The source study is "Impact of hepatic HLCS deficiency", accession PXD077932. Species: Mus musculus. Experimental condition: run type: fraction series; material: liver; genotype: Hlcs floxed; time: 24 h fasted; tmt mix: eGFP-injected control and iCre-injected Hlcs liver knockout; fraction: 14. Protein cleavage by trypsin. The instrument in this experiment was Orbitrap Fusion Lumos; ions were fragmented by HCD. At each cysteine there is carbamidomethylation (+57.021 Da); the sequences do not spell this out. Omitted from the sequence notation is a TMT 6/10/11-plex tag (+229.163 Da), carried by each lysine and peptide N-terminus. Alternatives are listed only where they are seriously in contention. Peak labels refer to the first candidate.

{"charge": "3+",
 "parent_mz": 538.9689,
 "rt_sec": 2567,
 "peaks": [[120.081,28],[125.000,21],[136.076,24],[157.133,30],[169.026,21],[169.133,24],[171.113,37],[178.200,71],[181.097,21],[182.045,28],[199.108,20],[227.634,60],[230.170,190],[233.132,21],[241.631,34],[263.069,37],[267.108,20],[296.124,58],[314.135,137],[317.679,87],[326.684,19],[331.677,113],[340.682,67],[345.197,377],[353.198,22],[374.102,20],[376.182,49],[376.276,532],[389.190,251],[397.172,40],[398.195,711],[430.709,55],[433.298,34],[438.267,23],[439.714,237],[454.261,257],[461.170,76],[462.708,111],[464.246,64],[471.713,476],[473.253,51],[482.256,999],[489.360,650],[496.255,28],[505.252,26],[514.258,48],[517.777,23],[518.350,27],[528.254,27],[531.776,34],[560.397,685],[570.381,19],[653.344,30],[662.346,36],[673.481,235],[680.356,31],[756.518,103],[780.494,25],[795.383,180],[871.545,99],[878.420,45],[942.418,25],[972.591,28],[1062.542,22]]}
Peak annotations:
y1: 376.276
y2: 489.360
y3: 560.397
y4: 673.481
b1: 345.197
b2: 482.256
b2 2+: 241.631
b4: 680.356
b4 2+: 340.682
b5: 795.383
b5 2+: 398.195
b6: 942.418
b6 2+: 471.713
b7 2+: 528.254
y5-CH4SO: 756.518
y6-CH4SO: 871.545
y7-CH4SO: 972.591
b2-H2O: 464.246
b4-H2O: 662.346
b4-H2O 2+: 331.677
b5-H2O 2+: 389.190
b6-CH4SO: 878.420
b6-H2O 2+: 462.708
b8-CH4SO: 1062.542
a2: 454.261
internal-PT-CO: 171.113
internal-PT-H2O: 181.097
internal-PT: 199.108
internal-DM[+15.9949]: 263.069
internal-PTD-H2O: 296.124
internal-PTD: 314.135
internal-PTDM[+15.9949]: 461.170
intact tag: 230.170
Candidate sequences:
#1 DHPTDM[+15.9949]LALK [99%]
Theoretical neutral mass: 1613.8853 Da; Intensity explained: 84%; Cleavages seen: 8 of 9; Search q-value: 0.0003; Precursor neutral mass: 1613.885 Da; Order not fixed by the main ion series: P3-T4